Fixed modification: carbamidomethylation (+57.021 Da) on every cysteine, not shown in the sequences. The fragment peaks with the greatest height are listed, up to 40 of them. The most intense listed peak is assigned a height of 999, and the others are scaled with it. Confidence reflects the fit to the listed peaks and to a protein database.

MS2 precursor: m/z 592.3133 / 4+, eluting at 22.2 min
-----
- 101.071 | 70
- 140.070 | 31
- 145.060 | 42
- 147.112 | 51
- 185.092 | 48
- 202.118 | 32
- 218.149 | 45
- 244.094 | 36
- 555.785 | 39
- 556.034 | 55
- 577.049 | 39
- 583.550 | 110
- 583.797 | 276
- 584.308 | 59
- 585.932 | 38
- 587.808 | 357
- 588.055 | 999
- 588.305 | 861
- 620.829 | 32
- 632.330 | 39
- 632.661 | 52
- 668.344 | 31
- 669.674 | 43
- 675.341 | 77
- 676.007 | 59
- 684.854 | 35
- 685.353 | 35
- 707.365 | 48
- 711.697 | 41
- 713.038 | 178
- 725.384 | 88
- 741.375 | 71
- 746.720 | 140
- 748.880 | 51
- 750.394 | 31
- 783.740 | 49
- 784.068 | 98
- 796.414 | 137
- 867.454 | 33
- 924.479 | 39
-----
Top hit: QTIERLEQEHTNRLRDEAK (probable)
PTMs: none | Elemental formula: C97H164N34O35 | Calculated mass: 2365.2098 Da | Bond coverage: 8 of 18 | Protein match: STE20-like serine/threonine-protein kinase (SLK, Q9H2G2) | Order taken from the database: R5-E7, E9-E17
Identified fragments:
-----
- 101.071 | 70 <a1>
- 140.070 | 31 <none>
- 145.060 | 42 <none>
- 147.112 | 51 <y1>
- 185.092 | 48 <none>
- 202.118 | 32 <a2>
- 218.149 | 45 <y2>
- 244.094 | 36 <none>
- 555.785 | 39 <none>
- 556.034 | 55 <none>
- 577.049 | 39 <none>
- 583.550 | 110 <none>
- 583.797 | 276 <none>
- 584.308 | 59 <none>
- 585.932 | 38 <none>
- 587.808 | 357 <p-H2O^4>
- 588.055 | 999 <p-NH3^4>
- 588.305 | 861 <p-NH3^4 iso1>
- 620.829 | 32 <none>
- 632.330 | 39 <y15^3>
- 632.661 | 52 <y15^3 iso1>
- 668.344 | 31 <none>
- 669.674 | 43 <none>
- 675.341 | 77 <y16^3>
- 676.007 | 59 <none>
- 684.854 | 35 <y11^2>
- 685.353 | 35 <y11^2 iso1>
- 707.365 | 48 <none>
- 711.697 | 41 <none>
- 713.038 | 178 <y17^3>
- 725.384 | 88 <none>
- 741.375 | 71 <none>
- 746.720 | 140 <y18^3>
- 748.880 | 51 <y12^2>
- 750.394 | 31 <none>
- 783.740 | 49 <none>
- 784.068 | 98 <none>
- 796.414 | 137 <none>
- 867.454 | 33 <none>
- 924.479 | 39 <none>
-----

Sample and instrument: This sample is of Homo sapiens origin. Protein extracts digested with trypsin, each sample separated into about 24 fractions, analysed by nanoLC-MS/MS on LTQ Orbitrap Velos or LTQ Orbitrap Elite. Cleaved with trypsin. How were the ions fragmented? By HCD.